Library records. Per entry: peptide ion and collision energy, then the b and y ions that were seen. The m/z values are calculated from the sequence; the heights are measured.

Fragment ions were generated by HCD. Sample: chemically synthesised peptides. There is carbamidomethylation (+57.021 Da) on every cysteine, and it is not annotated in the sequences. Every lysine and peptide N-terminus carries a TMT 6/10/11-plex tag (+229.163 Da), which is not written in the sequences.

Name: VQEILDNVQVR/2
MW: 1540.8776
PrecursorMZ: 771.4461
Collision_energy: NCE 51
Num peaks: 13
175.119 75 y1
274.187 14 y2
329.239 70 b1
402.246 6 y3
457.297 63 b2
501.314 5 y4
586.340 100 b3
615.357 22 y5
699.424 24 b4
730.384 2 y6
812.508 5 b5
927.535 12 b6
1041.578 3 b7

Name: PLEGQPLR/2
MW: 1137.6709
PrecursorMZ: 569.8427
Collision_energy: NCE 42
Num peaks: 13
175.119 98 y1
288.203 3 y2
327.223 1 b1
385.256 20 y3
440.307 21 b2
513.314 3 y4
569.350 42 b3
570.336 100 y5
626.371 27 b4
699.378 9 y6
754.430 55 b5
812.462 8 y7
851.482 3 b6

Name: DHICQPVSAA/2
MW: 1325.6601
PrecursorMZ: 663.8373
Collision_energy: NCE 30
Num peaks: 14
161.092 1 y2
248.124 4 y3
345.197 2 b1
442.218 100 b5^2
444.245 14 y5
482.256 9 b2
490.745 19 b6^2
540.279 19 b7^2
583.795 6 b8^2
595.340 10 b3
619.313 2 b9^2
755.371 7 b4
883.429 20 b5
1079.551 2 b7

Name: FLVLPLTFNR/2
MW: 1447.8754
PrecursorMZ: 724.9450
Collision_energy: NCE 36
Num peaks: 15
175.119 31 y1
289.162 4 y2
377.239 71 b1
436.230 5 y3
490.323 74 b2
537.278 4 y4
589.391 84 b3
702.475 100 b4
747.415 64 y6
860.499 51 y7
912.612 15 b6
959.567 75 y8
1013.660 15 b7
1072.651 49 y9
1274.771 14 b9

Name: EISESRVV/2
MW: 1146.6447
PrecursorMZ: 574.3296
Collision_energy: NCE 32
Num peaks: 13
118.086 5 y1
217.155 12 y2
359.213 31 b1
373.256 3 y3
460.288 100 y4
466.256 96 b6^2
472.297 23 b2
515.790 21 b7^2
559.329 29 b3
676.362 15 y6
688.371 90 b4
775.404 7 b5
789.446 26 y7

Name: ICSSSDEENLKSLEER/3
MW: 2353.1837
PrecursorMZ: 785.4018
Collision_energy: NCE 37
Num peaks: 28
175.119 100 y1
304.162 82 y2
343.254 51 b1
433.204 9 y3
503.285 22 b2
546.288 10 y4
552.335 10 y7^2
590.317 16 b3
609.356 24 y8^2
633.320 25 y5
673.878 13 y9^2
677.349 14 b4
738.399 37 y10^2
764.381 15 b5
861.443 17 b11^2
879.408 60 b6
882.944 9 y13^2
904.959 12 b12^2
926.460 9 y14^2
990.578 8 y6
1006.476 17 y15^2
1008.451 19 b7
1026.022 10 b14^2
1090.543 28 b15^2
1137.493 13 b8
1217.705 7 y8
1251.536 11 b9
1364.620 8 b10

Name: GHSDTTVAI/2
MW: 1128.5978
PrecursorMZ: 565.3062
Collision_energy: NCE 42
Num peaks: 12
132.102 17 y1
203.139 15 y2
287.192 7 b1
313.658 100 b4^2
364.182 33 b5^2
414.706 13 b6^2
424.251 33 b2
511.283 14 b3
626.310 36 b4
727.357 14 b5
828.405 13 b6
927.473 3 b7

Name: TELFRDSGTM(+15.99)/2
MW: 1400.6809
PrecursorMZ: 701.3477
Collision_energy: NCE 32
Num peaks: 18
166.053 29 y1
267.101 15 y2
324.122 6 y3
331.218 26 b1
438.761 23 b5^2
460.260 66 b2
496.274 100 b6^2
539.790 18 b7^2
568.301 10 b8^2
573.345 49 b3
618.825 55 b9^2
720.413 47 b4
829.351 6 y7
942.435 11 y8
991.541 5 b6
1071.478 17 y9
1135.594 5 b8
1236.642 6 b9

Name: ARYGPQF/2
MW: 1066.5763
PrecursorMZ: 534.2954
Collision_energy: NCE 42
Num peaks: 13
166.086 25 y1
294.145 7 y2
301.207 21 b1
339.200 29 b4^2
387.727 100 b5^2
391.198 39 y3
448.219 18 y4
451.756 29 b6^2
457.308 11 b2
611.282 7 y5
677.393 11 b4
767.383 11 y6
774.446 18 b5